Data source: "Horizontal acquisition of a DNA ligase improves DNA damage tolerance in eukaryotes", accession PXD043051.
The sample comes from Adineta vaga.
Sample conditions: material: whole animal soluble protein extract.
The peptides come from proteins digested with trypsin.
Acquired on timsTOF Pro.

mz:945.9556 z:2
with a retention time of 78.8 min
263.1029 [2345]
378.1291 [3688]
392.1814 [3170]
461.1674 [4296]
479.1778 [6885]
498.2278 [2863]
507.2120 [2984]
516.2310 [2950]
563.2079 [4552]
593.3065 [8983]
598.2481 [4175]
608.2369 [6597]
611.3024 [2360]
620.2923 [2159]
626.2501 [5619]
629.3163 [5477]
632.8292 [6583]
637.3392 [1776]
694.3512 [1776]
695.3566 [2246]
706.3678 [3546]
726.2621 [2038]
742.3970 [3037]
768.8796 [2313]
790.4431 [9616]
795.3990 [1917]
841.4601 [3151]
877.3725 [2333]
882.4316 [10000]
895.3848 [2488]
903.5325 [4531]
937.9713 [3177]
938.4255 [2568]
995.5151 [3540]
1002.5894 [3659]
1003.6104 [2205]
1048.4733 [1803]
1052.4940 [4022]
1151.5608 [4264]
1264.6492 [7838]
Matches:
1. DFDTFPTALSTTPSSFR at M+1 (prob. 90%)
Modifications: none; Elemental formula: C85H124N20O29; Calculated monoisotopic mass: 1888.8843 Da; Explained intensity: 53%; Neutral mass: 1889.897 Da (M+1 peak); Stretches of unproven order: D1-F2, P6-A8, P13-R17
Annotated peaks:
y5: 593.3065
y6: 694.3512
y7: 795.3990
y8: 882.4316
y9: 995.5151
y12: 1264.6492
y12^2+: 632.8292
y13^2+: 706.3678
b2: 263.1029
b3: 378.1291
b4: 479.1778
b5: 626.2501
b8: 895.3848
b4-H2O: 461.1674
b5-H2O: 608.2369
b8-H2O: 877.3725
a5: 598.2481
y6 isotope: 695.3566